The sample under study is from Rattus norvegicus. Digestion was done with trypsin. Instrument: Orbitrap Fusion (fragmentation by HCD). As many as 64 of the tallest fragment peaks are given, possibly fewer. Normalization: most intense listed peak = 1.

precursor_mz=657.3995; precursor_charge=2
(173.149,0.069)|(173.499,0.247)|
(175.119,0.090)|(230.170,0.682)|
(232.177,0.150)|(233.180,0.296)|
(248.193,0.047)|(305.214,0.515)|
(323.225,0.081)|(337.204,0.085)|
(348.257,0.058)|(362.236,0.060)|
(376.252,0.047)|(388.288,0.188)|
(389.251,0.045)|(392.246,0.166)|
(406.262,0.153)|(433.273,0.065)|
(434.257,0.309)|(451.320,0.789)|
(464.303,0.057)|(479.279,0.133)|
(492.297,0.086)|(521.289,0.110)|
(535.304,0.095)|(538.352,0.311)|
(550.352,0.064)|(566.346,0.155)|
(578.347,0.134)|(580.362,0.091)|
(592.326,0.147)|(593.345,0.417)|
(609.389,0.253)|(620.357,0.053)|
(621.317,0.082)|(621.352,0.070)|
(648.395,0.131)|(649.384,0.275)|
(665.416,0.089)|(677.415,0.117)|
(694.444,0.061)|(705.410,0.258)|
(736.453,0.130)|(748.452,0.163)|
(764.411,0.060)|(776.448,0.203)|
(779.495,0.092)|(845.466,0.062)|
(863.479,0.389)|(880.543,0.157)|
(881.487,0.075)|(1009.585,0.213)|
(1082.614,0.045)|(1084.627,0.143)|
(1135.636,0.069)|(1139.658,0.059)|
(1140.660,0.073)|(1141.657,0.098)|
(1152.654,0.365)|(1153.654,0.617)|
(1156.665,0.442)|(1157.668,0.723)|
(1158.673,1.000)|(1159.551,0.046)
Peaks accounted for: 451.320: y1+, 538.352: y2+, 609.389: y3+, 779.495: y5+, 880.543: y6+, 434.257: b1+, 535.304: b2+, 592.326: b3+, 705.410: b4+, 776.448: b5+, 863.479: b6+, 845.466: b6-H2O+, 406.262: a1+, 677.415: a4+, 748.452: a5+, 648.395: parent-H2O++, 305.214: whole tag
Proposed peptides:
* (tmtpro)-ETGLASK(tmtpro) (confidence 95%)
Formula: C45[13C]14H102N10[15N]4O18
Monoisotopic mass: 1312.7848 Da
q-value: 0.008
Species: Rattus norvegicus
Residues the ladder does not order: none